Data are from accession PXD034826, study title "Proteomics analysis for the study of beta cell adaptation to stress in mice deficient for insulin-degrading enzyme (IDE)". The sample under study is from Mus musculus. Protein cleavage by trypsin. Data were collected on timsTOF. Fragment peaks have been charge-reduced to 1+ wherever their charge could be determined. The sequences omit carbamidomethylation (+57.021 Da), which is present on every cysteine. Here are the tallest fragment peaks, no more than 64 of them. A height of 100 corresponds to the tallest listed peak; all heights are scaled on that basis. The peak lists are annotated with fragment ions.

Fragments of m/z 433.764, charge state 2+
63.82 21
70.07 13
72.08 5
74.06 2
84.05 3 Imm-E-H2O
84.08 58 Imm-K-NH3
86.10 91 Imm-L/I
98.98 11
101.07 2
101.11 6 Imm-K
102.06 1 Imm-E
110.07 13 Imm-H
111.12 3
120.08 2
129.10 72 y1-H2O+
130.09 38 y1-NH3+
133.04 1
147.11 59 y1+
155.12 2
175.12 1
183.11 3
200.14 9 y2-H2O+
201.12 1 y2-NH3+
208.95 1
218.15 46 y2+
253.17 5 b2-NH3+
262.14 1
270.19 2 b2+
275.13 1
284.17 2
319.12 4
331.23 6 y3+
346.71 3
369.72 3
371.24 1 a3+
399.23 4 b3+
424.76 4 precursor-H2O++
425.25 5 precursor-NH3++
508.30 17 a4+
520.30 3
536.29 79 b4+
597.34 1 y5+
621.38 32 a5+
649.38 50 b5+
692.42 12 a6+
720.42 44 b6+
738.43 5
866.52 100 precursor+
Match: LREHLAK [0.99]
Monoisotopic mass: 865.5134 Da
Share of listed intensity explained: 90%
Backbone bonds with an ion: 5 of 6
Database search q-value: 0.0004
Measured neutral mass: 865.513 Da